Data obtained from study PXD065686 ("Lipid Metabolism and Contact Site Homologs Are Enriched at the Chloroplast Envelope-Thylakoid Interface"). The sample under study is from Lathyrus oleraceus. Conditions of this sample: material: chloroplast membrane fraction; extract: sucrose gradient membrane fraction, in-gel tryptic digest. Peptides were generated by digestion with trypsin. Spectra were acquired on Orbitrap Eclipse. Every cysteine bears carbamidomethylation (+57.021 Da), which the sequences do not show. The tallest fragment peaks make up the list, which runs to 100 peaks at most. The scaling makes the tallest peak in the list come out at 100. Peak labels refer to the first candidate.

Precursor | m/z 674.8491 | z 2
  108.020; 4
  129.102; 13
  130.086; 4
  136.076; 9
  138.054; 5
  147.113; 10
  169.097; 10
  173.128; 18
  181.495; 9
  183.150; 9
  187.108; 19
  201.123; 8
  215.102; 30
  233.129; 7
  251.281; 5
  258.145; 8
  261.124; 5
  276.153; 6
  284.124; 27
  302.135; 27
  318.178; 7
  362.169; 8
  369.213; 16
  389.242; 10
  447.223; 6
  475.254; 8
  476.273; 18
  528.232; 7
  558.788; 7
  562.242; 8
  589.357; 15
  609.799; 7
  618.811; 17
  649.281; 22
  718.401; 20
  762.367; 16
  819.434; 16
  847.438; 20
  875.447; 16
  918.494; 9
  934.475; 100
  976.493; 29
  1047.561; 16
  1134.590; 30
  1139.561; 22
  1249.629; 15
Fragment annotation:
129.102: y1-H2O
130.086: y1-NH3
147.113: y1
173.128: internal SL-CO
187.108: a2
201.123: internal SL
215.102: b2
258.145: y2-H2O
276.153: y2
284.124: b3-H2O
302.135: b3
389.242: y3
476.273: y4
558.788: y10-H2O++
589.357: y5
718.401: y6
847.438: y7
934.475: y8
1047.561: y9
1134.590: y10
1249.629: y11
ID: VDSLSEELSIEK
P(correct): 99%
Monoisotopic mass: 1347.6769 Da
Error: +5.0 ppm
Matched intensity: 60%
Backbone bonds with an ion: 11 of 11
Neutral mass: 1347.684 Da
Order taken from the database: none
Likely interfering peptide: LPYTLLSDEGNK (2+, m/z 675.35): y3 318.178, y4 447.223, b4 475.254, y6 649.281, y7 762.367, y8 875.447, y9 976.493, y10 1139.561